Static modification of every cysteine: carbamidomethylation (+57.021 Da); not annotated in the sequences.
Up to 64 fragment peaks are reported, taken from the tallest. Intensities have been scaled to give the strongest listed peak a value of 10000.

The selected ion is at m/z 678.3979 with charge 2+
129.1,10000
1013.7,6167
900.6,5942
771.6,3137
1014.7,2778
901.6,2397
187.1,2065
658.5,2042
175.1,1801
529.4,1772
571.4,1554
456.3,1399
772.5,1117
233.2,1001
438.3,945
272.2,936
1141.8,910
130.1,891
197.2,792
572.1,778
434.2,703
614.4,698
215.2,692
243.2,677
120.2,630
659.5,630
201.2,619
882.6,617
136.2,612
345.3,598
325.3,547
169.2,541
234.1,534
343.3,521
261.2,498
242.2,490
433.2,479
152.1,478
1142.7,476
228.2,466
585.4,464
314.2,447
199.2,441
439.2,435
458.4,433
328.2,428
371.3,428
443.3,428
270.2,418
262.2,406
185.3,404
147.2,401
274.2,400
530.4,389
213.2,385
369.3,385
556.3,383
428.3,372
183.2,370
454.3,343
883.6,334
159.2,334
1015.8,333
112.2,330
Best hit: DVKIEIEAIAVR - 50% or DVKLEIEAIAVR - 50%
Mass alone cannot separate the I and L versions.
Peak annotations for the leading candidate: [(175.1, "y1"), (274.2, "y2"), (345.3, "y3"), (458.4, "y4"), (529.4, "y5"), (658.5, "y6"), (771.6, "y7"), (900.6, "y8"), (1013.7, "y9"), (1141.8, "y10"), (571.4, "y10^2"), (215.2, "b2"), (343.3, "b3"), (456.3, "b4"), (585.4, "b5"), (328.2, "y3-NH3"), (882.6, "y8-H2O"), (197.2, "b2-H2O"), (325.3, "b3-H2O"), (438.3, "b4-H2O"), (187.1, "a2"), (428.3, "a4"), (530.4, "y5+i"), (659.5, "y6+i"), (772.5, "y7+i"), (901.6, "y8+i"), (1014.7, "y9+i"), (1142.7, "y10+i")]

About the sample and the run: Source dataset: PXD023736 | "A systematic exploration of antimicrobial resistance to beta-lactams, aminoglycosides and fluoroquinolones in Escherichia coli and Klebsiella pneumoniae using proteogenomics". organism=Escherichia coli. Conditions of this sample: material: cell pellet; medium: Mueller-Hinton II broth; time: overnight culture. Digested with trypsin. Acquisition: HCD on Orbitrap Fusion Lumos. Fragment m/z values are accurate only to about 0.5.